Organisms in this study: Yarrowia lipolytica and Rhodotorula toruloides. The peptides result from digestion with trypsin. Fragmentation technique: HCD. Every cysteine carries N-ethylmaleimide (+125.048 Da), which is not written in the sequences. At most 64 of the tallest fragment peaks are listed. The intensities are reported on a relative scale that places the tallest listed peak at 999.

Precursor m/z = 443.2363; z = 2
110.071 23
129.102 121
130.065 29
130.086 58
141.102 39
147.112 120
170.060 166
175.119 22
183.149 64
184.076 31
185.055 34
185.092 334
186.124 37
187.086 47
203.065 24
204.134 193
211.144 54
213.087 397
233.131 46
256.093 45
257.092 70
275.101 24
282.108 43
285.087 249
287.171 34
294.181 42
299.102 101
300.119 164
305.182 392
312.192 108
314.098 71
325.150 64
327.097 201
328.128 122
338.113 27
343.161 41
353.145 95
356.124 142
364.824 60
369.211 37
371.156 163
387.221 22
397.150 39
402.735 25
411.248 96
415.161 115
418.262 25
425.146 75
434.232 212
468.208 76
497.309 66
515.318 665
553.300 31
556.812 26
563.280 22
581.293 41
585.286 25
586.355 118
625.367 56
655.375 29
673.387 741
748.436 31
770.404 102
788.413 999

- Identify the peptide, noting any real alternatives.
  1) PDSAPITGK (confidence 0.99)

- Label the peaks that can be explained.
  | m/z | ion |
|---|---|
| 129.102 | y1-H2O |
| 130.086 | y1-NH3 |
| 147.112 | y1 |
| 183.149 | int(PI-CO) |
| 185.055 | int(DS-H2O) |
| 185.092 | a2 |
| 186.124 | y2-H2O |
| 203.065 | int(DS) |
| 204.134 | y2 |
| 211.144 | int(PI) |
| 213.087 | b2 |
| 282.108 | b3-H2O |
| 287.171 | y3-H2O |
| 294.181 | int(PIT-H2O) |
| 300.119 | b3 |
| 305.182 | y3 |
| 312.192 | int(PIT) |
| 343.161 | a4 |
| 353.145 | b4-H2O |
| 369.211 | int(SAPI) |
| 371.156 | b4 |
| 418.262 | y4 |
| 434.232 | parent-H2O^2 |
| 468.208 | b5 |
| 497.309 | y5-H2O |
| 515.318 | y5 |
| 553.300 | a6 |
| 563.280 | b6-H2O |
| 581.293 | b6 |
| 586.355 | y6 |
| 655.375 | y7-H2O |
| 673.387 | y7 |
| 770.404 | y8-H2O |
| 788.413 | y8 |

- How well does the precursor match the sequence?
  m/z calculated: 443.2374. Resulting error: -2.6 ppm.

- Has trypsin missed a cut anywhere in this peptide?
  None were missed.

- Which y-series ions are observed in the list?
  y1, y2, y3, y4, y5, y6, y7 and y8.